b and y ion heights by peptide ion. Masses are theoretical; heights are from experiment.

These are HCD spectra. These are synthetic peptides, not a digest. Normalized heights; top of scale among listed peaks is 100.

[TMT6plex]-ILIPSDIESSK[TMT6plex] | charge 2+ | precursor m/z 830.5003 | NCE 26
343.254 28 b_1
376.276 5 y_1
456.338 45 b_2
463.308 4 y_2
546.293 3 y_8(2+)
550.340 11 y_3
569.422 100 b_3
602.835 1 y_9(2+)
679.382 4 y_4
792.466 18 y_5
868.534 13 b_6
907.493 2 y_6
981.618 2 b_7
994.525 3 y_7
1091.578 98 y_8
1110.661 4 b_8
1204.662 14 y_9
1284.725 1 b_10
1317.746 16 y_10

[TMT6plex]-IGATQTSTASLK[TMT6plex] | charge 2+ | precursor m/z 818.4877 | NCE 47
343.254 82 b_1
376.276 86 y_1
400.276 100 b_2
471.313 77 b_3
489.360 22 y_2
572.361 37 b_4
576.392 28 y_3
647.429 12 y_4
700.419 27 b_5
748.477 9 y_5
801.467 11 b_6
835.509 6 y_6
888.499 8 b_7
936.556 4 y_7
989.547 5 b_8
1060.584 3 b_9

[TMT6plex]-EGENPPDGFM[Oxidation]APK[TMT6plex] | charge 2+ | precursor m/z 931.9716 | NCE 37
359.213 23 b_1
376.276 16 y_1
416.234 12 b_2
473.328 100 y_2
544.366 21 y_3
545.277 45 b_3
554.289 1 y_8(2+)
602.815 7 y_9(2+)
659.320 76 b_4
691.401 2 y_4
756.373 12 b_5
895.491 5 y_6
968.452 25 b_7
1025.474 5 b_8
1107.571 2 y_8
1172.542 6 b_9
1204.623 4 y_9

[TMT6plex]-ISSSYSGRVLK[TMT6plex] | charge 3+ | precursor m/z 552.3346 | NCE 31
343.254 31 b_1
376.276 76 y_1
401.279 17 y_5(2+)
430.286 13 b_2
489.360 73 y_2
534.288 86 b_8(2+)
569.843 13 y_8(2+)
588.428 64 y_3
604.350 31 b_4
613.359 23 y_9(2+)
640.364 13 b_10(2+)
656.875 100 y_10(2+)
767.414 34 b_5
854.446 19 b_6

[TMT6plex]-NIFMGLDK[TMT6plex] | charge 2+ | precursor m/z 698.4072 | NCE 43
344.213 100 b_1
376.276 63 y_1
457.297 44 b_2
491.303 11 y_2
604.366 33 b_3
661.408 18 y_4
735.406 10 b_4
792.428 20 b_5
905.512 3 b_6
939.517 10 y_6
1020.539 5 b_7
1052.601 2 y_7

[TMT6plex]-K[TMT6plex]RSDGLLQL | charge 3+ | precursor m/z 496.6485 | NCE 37
132.102 34 y_1
260.160 7 y_2
373.245 4 y_3
415.784 2 b_3(2+)
473.298 47 b_4(2+)
501.808 45 b_5(2+)
558.351 100 b_6(2+)
614.893 56 b_7(2+)
678.922 15 b_8(2+)
1115.694 2 b_6

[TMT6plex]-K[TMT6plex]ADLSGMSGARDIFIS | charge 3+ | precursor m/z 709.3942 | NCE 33
219.134 7 y_2
294.218 4 b_1(2+)
329.736 4 b_2(2+)
366.202 1 y_3
387.250 100 b_3(2+)
443.792 10 b_4(2+)
487.308 13 b_5(2+)
515.818 12 b_6(2+)
581.339 13 b_7(2+)
587.428 2 b_1
624.855 9 b_8(2+)
653.365 5 b_9(2+)
688.884 5 b_10(2+)
773.492 3 b_3
824.448 8 b_12(2+)
878.473 4 y_8
880.990 6 b_13(2+)
954.524 26 b_14(2+)
965.505 7 y_9
1011.066 2 b_15(2+)
1096.546 2 y_10
1153.567 6 y_11
1240.599 5 y_12
1353.683 15 y_13

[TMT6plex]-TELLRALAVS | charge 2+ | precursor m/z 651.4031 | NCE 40
106.050 3 y_1
205.118 23 y_2
331.218 30 b_1
421.768 56 b_5(2+)
457.287 18 b_6(2+)
460.260 57 b_2
513.829 50 b_7(2+)
549.348 100 b_8(2+)
573.345 98 b_3
598.882 32 b_9(2+)
616.378 10 y_6
686.429 49 b_4
729.462 12 y_7
842.530 34 b_5
913.567 8 b_6
971.588 17 y_9
1097.688 10 b_8

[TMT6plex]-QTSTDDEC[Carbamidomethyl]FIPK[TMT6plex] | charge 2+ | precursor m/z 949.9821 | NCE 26
358.229 10 b_1
376.276 3 y_1
459.276 6 b_2
473.328 100 y_2
546.308 2 b_3
586.413 7 y_3
647.356 3 b_4
733.481 2 y_4
762.383 14 b_5
877.410 16 b_6
893.512 5 y_5
1006.453 7 b_7
1022.554 12 y_6
1137.581 10 y_7
1166.483 6 b_8
1252.608 2 y_8
1313.552 16 b_9
1353.656 2 y_9
1426.636 49 b_10
1440.688 3 y_10
1541.735 7 y_11

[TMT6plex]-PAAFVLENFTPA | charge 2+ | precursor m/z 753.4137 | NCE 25
187.108 100 y_2
288.155 14 y_3
469.297 3 b_3
616.366 6 b_4
715.434 18 b_5
828.518 18 b_6
957.561 14 b_7
1071.604 15 b_8
1218.672 11 b_9
1319.720 51 b_10

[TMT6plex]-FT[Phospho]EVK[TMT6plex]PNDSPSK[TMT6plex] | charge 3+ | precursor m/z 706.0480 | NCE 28
376.276 22 y_1
377.239 11 b_1
463.308 6 y_2
487.261 4 y_7(2+)
558.253 15 b_2
560.361 36 y_3
572.314 77 b_5(2+)
620.841 7 b_6(2+)
647.393 100 y_4
665.890 55 y_8(2+)
677.862 15 b_7(2+)
715.424 28 y_9(2+)
735.376 82 b_8(2+)
762.419 8 y_5
778.892 11 b_9(2+)
779.946 93 y_10(2+)
786.364 12 b_4
973.515 34 y_7

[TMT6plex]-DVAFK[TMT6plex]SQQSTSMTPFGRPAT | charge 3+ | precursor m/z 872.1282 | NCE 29
288.155 46 y_3
345.197 100 b_1
373.203 5 y_7(2+)
444.266 46 b_2
501.278 18 y_5
510.318 54 b_5(2+)
515.303 37 b_3
553.834 35 b_6(2+)
617.863 74 b_7(2+)
648.346 7 y_6
662.371 21 b_4
681.893 100 b_8(2+)
725.409 54 b_9(2+)
745.399 93 y_7
775.933 42 b_10(2+)
819.449 68 b_11(2+)
846.447 42 y_8
884.969 70 b_12(2+)
935.493 82 b_13(2+)
977.007 12 y_16(2+)
977.487 32 y_9
1050.541 21 y_17(2+)
1057.553 7 b_15(2+)
1064.519 28 y_10
1086.059 49 y_18(2+)
1135.594 37 y_19(2+)
1165.567 21 y_11
1252.599 25 y_12
1380.658 18 y_13
1508.716 5 y_14
1595.748 11 y_15

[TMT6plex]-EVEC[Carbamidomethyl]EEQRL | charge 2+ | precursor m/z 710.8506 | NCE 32
288.203 10 y_2
359.213 52 b_1
416.262 100 y_3
458.281 36 b_2
545.304 26 y_4
587.324 53 b_3
645.303 69 b_8(2+)
674.347 11 y_5
747.354 34 b_4
834.377 30 y_6
876.397 61 b_5
963.420 19 y_7
1005.440 84 b_6
1062.488 22 y_8
1133.498 18 b_7

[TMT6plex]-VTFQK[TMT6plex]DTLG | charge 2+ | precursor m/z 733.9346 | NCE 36
329.239 33 b_1
430.286 16 b_2
531.839 11 b_5(2+)
577.355 12 b_3
589.353 100 b_6(2+)
639.877 35 b_7(2+)
696.419 20 b_8(2+)
705.413 18 b_4
762.456 15 y_5
890.514 15 y_6
1037.583 14 y_7
1138.631 45 y_8
1177.698 1 b_6